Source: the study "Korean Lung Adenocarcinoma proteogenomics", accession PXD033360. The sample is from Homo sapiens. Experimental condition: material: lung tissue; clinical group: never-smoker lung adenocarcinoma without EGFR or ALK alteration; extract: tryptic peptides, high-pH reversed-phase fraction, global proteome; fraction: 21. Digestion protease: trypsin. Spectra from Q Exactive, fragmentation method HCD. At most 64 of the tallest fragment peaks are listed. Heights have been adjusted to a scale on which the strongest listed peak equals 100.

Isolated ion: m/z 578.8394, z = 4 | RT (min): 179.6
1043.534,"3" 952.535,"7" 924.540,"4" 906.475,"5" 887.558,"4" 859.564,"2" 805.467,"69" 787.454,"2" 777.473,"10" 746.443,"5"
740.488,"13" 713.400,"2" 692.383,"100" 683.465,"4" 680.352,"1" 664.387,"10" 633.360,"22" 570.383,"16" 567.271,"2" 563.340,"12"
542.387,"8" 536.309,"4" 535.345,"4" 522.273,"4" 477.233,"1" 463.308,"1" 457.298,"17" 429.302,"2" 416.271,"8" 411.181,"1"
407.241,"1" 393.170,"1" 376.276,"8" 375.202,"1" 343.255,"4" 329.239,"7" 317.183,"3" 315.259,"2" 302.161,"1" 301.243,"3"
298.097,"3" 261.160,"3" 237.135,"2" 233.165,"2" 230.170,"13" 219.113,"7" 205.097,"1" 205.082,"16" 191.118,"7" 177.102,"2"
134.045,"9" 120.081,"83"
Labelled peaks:
* 376.276 = y(1) +K[TMT6plex]
* 536.309 = y(2) +C[Carbamidomethyl]
* 633.360 = y(3) +P
* 317.183 = y(3)²⁺
* 746.443 = y(4) +L
* 906.475 = y(5) +C[Carbamidomethyl]
* 1043.534 = y(6) +H
* 522.273 = y(6)²⁺
* 713.400 = y(10)²⁺
* 343.255 = b(1) +[TMT6plex]-I
* 457.298 = b(2) +N
* 570.383 = b(3) +L
* 683.465 = b(4) +L
* 740.488 = b(5) +G
* 887.558 = b(6) +F
* 315.259 = a(1)
* 429.302 = a(2)
* 542.387 = a(3)
* 859.564 = a(6)
* 177.102 = GF-CO internal
* 205.097 = GF internal
* 233.165 = FL-CO internal
* 237.135 = VH internal
* 261.160 = FL internal
* 298.097 = HC[Carbamidomethyl] internal
* 375.202 = GFLG internal
* 407.241 = GLVH internal
* 411.181 = HC[Carbamidomethyl]L internal
* 120.081 = Imm-F
* 230.170 = intact tag
Likeliest peptide: [TMT6plex]-INLLGFLGLVHC[Carbamidomethyl]LPC[Carbamidomethyl]K[TMT6plex] - near certain
Calculated monoisotopic mass: 2311.3314 Da; Mass error: -1.3 ppm; Explained intensity: 46%; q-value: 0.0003; Observed mass: 2311.328 Da; Residues whose order the peaks leave open: L7-V10